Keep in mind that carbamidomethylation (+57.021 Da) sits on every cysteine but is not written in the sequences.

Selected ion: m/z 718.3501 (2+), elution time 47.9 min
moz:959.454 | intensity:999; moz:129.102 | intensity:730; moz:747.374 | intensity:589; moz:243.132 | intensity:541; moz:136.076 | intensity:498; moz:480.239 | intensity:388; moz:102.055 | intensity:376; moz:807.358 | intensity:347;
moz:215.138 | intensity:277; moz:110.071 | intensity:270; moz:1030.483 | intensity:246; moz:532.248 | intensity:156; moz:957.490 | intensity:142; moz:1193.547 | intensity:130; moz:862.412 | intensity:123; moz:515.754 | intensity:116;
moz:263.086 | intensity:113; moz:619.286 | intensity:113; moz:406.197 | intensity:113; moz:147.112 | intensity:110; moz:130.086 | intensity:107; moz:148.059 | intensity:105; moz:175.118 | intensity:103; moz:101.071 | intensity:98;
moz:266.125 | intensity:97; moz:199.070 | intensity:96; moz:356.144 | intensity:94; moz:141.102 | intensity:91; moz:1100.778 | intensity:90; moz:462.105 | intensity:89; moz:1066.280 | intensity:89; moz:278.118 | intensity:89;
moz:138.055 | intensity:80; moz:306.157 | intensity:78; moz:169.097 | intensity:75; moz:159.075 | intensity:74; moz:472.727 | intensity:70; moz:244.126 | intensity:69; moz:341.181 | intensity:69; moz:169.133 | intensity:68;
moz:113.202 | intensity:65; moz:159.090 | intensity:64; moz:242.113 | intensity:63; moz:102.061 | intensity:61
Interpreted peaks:
102.055	Imm-E
136.076	Imm-Y
141.102	internal-AP-CO
169.097	internal-AP
175.118	y1+
215.138	a2+
243.132	b2+
244.126	internal-N[Deamidated]K
306.157	y2+
341.181	internal-PN[Deamidated]K
406.197	b3+
480.239	y8++
515.754	y9++
532.248	y4+
619.286	y5+
747.374	y6+
862.412	y7+
959.454	y8+
1030.483	y9+
1193.547	y10+
Candidates:
1. IEYAPN[Deamidated]KSPEMR: 99%
Modified residues: deamidation on N6
Elemental formula: C62H98N16O21S
Theoretical neutral mass: 1434.6813 Da
Precursor mass error: +3.0 ppm
Backbone bonds with an ion: 9 of 11
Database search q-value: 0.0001
Source protein: Protein 4.1 homolog,Cytoskeletal protein 4.1,Band 4.1-like protein 1,Band 4.1-like protein 2,Protein 4.1,Band 4.1-like protein 3 (MEDL_32026, A0A8S3SC82)
Position in protein: 365-376
Measured neutral mass: 1434.686 Da

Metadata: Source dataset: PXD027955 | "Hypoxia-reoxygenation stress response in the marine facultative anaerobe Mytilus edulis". Derived from Mytilus edulis. Digestive gland mitochondria; Pro-Q Diamond phosphoprotein enrichment; short SDS-PAGE, in-gel reduction, alkylation, trypsin digestion, StageTip cleanup; nano-LC reversed phase ESI-MS/MS on Q Exactive Plus, label-free. Sample conditions: material: digestive gland mitochondria; extract: phosphoprotein enrichment; treatment: normoxic control. Cleaved with trypsin.